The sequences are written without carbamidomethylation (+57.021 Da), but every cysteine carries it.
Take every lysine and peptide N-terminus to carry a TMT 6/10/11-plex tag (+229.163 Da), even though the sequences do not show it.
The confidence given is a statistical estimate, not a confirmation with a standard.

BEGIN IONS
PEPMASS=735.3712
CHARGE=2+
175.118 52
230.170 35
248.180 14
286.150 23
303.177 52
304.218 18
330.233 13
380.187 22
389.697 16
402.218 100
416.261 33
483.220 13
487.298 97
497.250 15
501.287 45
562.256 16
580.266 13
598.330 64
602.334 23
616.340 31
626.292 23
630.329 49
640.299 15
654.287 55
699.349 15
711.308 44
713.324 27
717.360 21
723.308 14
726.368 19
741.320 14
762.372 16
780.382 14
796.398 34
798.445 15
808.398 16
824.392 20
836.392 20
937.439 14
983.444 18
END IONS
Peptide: GDVESIEAIQR, carrying an aluminium ion in place of three protons (+23.958 Da) at an undetermined site - 0.90
Protein: Leucine-rich PPR motif-containing protein, mitochondrial (Lrpprc, Q6PB66)
Measured neutral mass: 1468.728 Da
Explained peaks: y1 +R 175.12; y2 +Q 303.18; y3 +I 416.26; y4 +A 487.30; y5 +E 616.34; b2 +GD 402.22; b3 +V 501.29; b4 +E[+23.9581] 654.29; b5 +S 741.32; b7 +IE 983.44; y2-NH3 286.15; y5-H2O 598.33; y7-H2O 798.45; b5-H2O 723.31; b6-H2O 836.39; a4 626.29; a5 713.32; parent-H2O++ 726.37; intact tag 230.17

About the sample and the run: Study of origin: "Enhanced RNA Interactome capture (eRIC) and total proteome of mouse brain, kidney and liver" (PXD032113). Source organism: Mus musculus. Sample conditions: strain: C57BL/6J; genotype: wild type. Protease: trypsin. Spectrometer: Orbitrap Fusion Lumos.